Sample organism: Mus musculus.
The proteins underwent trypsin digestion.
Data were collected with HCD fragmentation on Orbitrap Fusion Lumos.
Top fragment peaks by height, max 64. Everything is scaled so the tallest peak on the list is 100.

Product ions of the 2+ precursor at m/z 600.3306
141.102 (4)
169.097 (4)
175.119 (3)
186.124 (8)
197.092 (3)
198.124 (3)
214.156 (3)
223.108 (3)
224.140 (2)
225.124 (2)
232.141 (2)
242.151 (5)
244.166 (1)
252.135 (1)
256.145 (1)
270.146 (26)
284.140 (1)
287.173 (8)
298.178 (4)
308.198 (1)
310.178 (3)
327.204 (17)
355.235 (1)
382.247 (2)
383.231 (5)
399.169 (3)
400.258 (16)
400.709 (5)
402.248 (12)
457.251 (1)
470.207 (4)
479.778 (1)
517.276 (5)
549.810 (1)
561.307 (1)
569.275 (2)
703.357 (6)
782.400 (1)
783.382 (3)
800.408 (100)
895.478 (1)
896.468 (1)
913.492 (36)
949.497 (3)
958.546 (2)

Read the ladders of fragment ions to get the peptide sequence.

The 2+ precursor ion, m/z 600.3306, has neutral mass 1198.647 Da.

y ladder, read from the C-terminal end, beginning with water plus a proton (19.018):
y1 175.119: +156.101 = R
y2 232.141: +57.022 = G
y4 402.248: +170.107 = a gap that could be A + V, or G + L/I
y5 517.276: +115.028 = D
y6 703.357: +186.081 = W
y7 800.408: +97.051 = P
y8 913.492: +113.084 = L/I
End of the y ladder to MH+: 286.16 = residues left unassigned

For the b series, read from the N-terminus and start from a proton (1.007):
b? 287.173: +286.166 = residues left unassigned
b? 400.258: +113.085 = L/I

Putting the steps together: <286.166>LPWD<170.107>GR. This is not a full sequence. I and L are not distinguished.

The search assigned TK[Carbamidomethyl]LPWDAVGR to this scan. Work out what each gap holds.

TK[Carbamidomethyl] accounts for the 286.166 gap (calc. 286.164).
AV accounts for the 170.107 gap (calc. 170.106).
Its calculated mass is 1198.646 Da, and the precursor gives 1198.647.

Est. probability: 90%
Peak assignments: y1 = 175.12; y2 = 232.14; internal PW-CO = 256.15; b2-NH3 = 270.15; internal PW = 284.14; b2 = 287.17; b3-H2O = 382.25; b3-NH3 = 383.23; internal PWD = 399.17; b3 = 400.26; y7²⁺ = 400.71; y4 = 402.25; y8²⁺ = 457.25; internal PWDA = 470.21; y5 = 517.28; y9²⁺ = 549.81; internal PWDAV = 569.28; y6 = 703.36; y7-H2O = 782.40; y7-NH3 = 783.38; y7 = 800.41; y8-H2O = 895.48; y8-NH3 = 896.47; y8 = 913.49